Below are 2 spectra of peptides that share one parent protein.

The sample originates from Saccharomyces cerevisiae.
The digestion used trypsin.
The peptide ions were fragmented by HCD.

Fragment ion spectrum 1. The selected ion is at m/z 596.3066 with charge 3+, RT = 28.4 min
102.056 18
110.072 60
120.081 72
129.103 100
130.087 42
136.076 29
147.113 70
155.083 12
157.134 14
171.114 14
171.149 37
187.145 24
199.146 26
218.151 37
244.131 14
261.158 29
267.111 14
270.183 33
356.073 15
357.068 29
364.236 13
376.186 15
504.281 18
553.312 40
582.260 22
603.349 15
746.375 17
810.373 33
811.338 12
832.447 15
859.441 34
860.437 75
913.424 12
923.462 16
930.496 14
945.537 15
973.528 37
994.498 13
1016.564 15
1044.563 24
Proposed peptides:
  LLHESIDDNFVKDNK - 99%
Interpreted peaks:
102.056 18 Imm-E
110.072 60 Imm-H
120.081 72 Imm-F
129.103 100 y1-H2O
130.087 42 y1-NH3
136.076 29 ?
147.113 70 y1
155.083 12 ?
157.134 14 ?
171.114 14 ?
171.149 37 ?
187.145 24 ?
199.146 26 ?
218.151 37 ?
244.131 14 y2-NH3
261.158 29 y2
267.111 14 ?
270.183 33 ?
356.073 15 ?
357.068 29 ?
364.236 13 b3
376.186 15 y3
504.281 18 y4
553.312 40 ?
582.260 22 ?
603.349 15 y5
746.375 17 ?
810.373 33 ?
811.338 12 ?
832.447 15 ?
859.441 34 ?
860.437 75 ?
913.424 12 ?
923.462 16 b8
930.496 14 ?
945.537 15 ?
973.528 37 ?
994.498 13 ?
1016.564 15 ?
1044.563 24 ?

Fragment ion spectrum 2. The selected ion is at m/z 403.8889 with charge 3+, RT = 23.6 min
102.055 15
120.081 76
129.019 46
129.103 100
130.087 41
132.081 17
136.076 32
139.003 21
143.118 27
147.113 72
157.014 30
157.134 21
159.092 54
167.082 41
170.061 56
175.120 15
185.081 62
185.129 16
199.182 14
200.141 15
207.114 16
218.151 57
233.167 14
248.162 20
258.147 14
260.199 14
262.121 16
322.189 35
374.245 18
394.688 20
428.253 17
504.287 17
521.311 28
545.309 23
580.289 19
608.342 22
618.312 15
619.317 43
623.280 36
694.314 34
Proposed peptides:
  KELGSSSFNLK - 99%
Interpreted peaks:
102.055 15 Imm-E
120.081 76 Imm-F
129.019 46 ?
129.103 100 y1-H2O
130.087 41 y1-NH3
132.081 17 ?
136.076 32 ?
139.003 21 ?
143.118 27 ?
147.113 72 y1
157.014 30 ?
157.134 21 ?
159.092 54 ?
167.082 41 ?
170.061 56 ?
175.120 15 ?
185.081 62 ?
185.129 16 ?
199.182 14 ?
200.141 15 ?
207.114 16 ?
218.151 57 ?
233.167 14 ?
248.162 20 ?
258.147 14 b2
260.199 14 y2
262.121 16 ?
322.189 35 ?
374.245 18 y3
394.688 20 ?
428.253 17 b4
504.287 17 y4-NH3
521.311 28 y4
545.309 23 ?
580.289 19 ?
608.342 22 y5
618.312 15 ?
619.317 43 ?
623.280 36 ?
694.314 34 ?

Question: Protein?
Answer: Mitochondrial aspartate-glutamate transporter AGC1 (AGC1, Q12482).

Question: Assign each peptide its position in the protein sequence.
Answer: KELGSSSFNLK (156-166), LLHESIDDNFVKDNK (200-214).

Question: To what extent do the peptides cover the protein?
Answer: 26 of 902 residues; coverage 3%.